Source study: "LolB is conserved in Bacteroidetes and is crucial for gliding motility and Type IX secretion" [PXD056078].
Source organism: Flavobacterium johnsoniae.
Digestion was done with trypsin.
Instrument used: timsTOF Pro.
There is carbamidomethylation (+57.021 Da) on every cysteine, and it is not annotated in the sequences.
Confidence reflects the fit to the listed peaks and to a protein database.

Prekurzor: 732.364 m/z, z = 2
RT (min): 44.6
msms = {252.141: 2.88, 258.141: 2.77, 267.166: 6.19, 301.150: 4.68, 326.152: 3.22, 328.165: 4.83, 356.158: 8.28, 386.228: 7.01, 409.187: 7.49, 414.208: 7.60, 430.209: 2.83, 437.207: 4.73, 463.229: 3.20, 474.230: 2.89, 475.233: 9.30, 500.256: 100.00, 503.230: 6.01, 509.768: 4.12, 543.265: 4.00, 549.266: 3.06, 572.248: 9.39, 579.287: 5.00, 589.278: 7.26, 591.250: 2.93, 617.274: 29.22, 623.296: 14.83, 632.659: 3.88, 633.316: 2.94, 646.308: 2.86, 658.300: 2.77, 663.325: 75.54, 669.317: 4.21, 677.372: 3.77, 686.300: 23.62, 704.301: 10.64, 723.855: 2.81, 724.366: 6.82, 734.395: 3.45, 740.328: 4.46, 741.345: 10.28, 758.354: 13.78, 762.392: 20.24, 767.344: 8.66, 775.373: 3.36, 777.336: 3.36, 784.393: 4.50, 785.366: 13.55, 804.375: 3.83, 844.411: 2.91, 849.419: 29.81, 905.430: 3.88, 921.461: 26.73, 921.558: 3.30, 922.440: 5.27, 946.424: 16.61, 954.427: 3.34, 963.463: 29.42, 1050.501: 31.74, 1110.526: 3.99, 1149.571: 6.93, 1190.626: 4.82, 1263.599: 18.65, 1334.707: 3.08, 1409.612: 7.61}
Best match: SLGGVEANIWFDR 99%
Modifications: none | Elemental formula: C66H98N18O20 | Share of listed intensity explained: 16% | Bonds covered: 7 of 12 | Protein's organism: Flavobacterium johnsoniae | Residues the ladder does not order: S1-L2, A7-I9, F11-R13
Interpreted peaks:
- b3, 258.141
- y3, 437.207
- y4, 623.296
- precursor-NH3(2+), 723.855
- y7, 921.461
- y8, 1050.501
- y9, 1149.571
- y11, 1263.599